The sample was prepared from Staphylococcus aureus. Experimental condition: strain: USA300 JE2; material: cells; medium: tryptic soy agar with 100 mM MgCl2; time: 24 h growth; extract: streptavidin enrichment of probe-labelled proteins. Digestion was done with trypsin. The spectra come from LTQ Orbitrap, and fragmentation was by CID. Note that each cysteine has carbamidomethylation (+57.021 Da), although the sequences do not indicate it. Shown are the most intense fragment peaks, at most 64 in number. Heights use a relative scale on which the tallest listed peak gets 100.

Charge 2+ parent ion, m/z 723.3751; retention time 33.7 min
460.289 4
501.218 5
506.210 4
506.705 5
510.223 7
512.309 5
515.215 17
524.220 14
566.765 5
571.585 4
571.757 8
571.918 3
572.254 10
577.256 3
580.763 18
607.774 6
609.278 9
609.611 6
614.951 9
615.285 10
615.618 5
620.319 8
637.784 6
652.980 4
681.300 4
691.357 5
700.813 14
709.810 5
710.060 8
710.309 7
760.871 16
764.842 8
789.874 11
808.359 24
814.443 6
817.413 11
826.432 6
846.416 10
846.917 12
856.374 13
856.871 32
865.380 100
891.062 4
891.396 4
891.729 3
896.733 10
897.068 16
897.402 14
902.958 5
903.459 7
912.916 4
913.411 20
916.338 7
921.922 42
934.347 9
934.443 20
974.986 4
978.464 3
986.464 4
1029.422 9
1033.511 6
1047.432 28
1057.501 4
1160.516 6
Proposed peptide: AIDLVDQACATIR
ID confidence: 90%
Theoretical neutral mass: 1444.7344 Da
Organism: Staphylococcus aureus
Measured neutral mass: 1444.736 Da
Order not shown by the fragments: A1-L4, D6-Q7, T11-R13
What each peak is:
460.289 4 y4
501.218 5 n/a
506.210 4 n/a
506.705 5 n/a
510.223 7 n/a
512.309 5 b5
515.215 17 n/a
524.220 14 n/a
566.765 5 n/a
571.585 4 n/a
571.757 8 n/a
571.918 3 n/a
572.254 10 n/a
577.256 3 n/a
580.763 18 n/a
607.774 6 n/a
609.278 9 n/a
609.611 6 n/a
614.951 9 n/a
615.285 10 n/a
615.618 5 n/a
620.319 8 y5
637.784 6 n/a
652.980 4 n/a
681.300 4 n/a
691.357 5 y6
700.813 14 n/a
709.810 5 n/a
710.060 8 n/a
710.309 7 n/a
760.871 16 n/a
764.842 8 n/a
789.874 11 n/a
808.359 24 n/a
814.443 6 n/a
817.413 11 n/a
826.432 6 b8
846.416 10 n/a
846.917 12 n/a
856.374 13 n/a
856.871 32 n/a
865.380 100 n/a
891.062 4 n/a
891.396 4 n/a
891.729 3 n/a
896.733 10 n/a
897.068 16 n/a
897.402 14 n/a
902.958 5 n/a
903.459 7 n/a
912.916 4 n/a
913.411 20 n/a
916.338 7 n/a
921.922 42 n/a
934.347 9 n/a
934.443 20 y8
974.986 4 n/a
978.464 3 n/a
986.464 4 b9
1029.422 9 n/a
1033.511 6 y9
1047.432 28 n/a
1057.501 4 b10
1160.516 6 n/a